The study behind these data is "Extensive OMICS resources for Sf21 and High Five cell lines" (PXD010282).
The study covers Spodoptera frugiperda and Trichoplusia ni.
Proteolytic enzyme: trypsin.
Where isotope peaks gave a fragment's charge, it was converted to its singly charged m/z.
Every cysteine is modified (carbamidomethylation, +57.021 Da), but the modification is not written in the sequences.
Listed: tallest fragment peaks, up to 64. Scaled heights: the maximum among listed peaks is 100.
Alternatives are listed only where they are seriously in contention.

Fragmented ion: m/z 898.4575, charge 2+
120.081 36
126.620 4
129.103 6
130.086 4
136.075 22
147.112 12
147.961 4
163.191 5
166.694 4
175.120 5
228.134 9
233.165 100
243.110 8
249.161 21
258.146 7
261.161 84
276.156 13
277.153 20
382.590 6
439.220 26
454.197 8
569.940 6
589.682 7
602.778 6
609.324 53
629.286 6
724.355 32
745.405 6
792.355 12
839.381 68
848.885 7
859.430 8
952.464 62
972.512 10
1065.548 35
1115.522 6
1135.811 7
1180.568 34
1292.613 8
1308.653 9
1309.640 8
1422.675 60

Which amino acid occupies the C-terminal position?
The residue is lysine (K).

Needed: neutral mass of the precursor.
The expression (m/z − 1.00728) × 2 evaluates to 1794.900 Da.

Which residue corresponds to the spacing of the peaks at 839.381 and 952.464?
Here the gap is 113.083, a match for leucine or isoleucine (L/I) with its residue mass of 113.084.

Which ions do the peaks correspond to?
120.081 immonium F | 129.103 y1-H2O | 130.086 y1-NH3 | 136.075 immonium Y | 147.112 y1 | 228.134 internal-LN | 233.165 a2 | 243.110 internal-NQ | 249.161 internal-LY-CO | 258.146 y2-H2O | 261.161 b2 | 276.156 y2 | 277.153 internal-LY | 439.220 y3 | 609.324 y5 | 724.355 y6 | 839.381 y7 | 952.464 y8 | 1065.548 y9 | 1180.568 y10 | 1308.653 y11 | 1422.675 y12

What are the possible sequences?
{"FLLNQDLLDDGLYEK": "99%"}

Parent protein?
Zinc finger FYVE domain-containing protein 26 homolog (LOC113498918, A0A7E5W317, Trichoplusia ni), residues 1158 to 1172.

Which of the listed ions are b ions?
b2.

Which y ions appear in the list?
y1, y2, y3, y5, y6, y7, y8, y9, y10, y11 and y12.